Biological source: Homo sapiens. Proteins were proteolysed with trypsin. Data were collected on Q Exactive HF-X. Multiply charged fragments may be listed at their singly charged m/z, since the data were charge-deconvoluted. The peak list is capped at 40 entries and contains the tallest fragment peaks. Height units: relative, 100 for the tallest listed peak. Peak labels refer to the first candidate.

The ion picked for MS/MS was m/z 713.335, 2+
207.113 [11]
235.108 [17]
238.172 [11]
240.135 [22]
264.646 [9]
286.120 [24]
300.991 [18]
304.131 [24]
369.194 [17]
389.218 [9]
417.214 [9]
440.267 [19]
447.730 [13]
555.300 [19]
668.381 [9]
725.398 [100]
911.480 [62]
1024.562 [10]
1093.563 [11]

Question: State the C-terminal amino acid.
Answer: Lysine (K).

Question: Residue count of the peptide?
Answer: It has 12 residues.

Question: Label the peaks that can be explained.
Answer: 238.172 [y2 +SK[+4.0251]], 440.267 [y4 +TT], 555.300 [y5 +D], 668.381 [y6 +L], 725.398 [y7 +G], 911.480 [y8 +W], 1024.562 [y9 +L], 235.108 [b2 +FS], 447.730 [y8-NH3²⁺], 304.131 [b3-H3PO4], 417.214 [b4-H3PO4], 207.113 [a2]

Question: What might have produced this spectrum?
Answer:
1) FSS[+79.9663]LWGLDTTSK[+4.0251]	high, 85%
2) FS[+79.9663]SLWGLDTTSK[+4.0251]	very low, 15%
Too few site-determining ions to place the modification firmly.

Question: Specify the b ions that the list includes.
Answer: b2.

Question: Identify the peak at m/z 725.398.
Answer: The ion y7 gives the peak at m/z 725.398; it corresponds to the last 7 residues (GLDTTSK), charge 1+.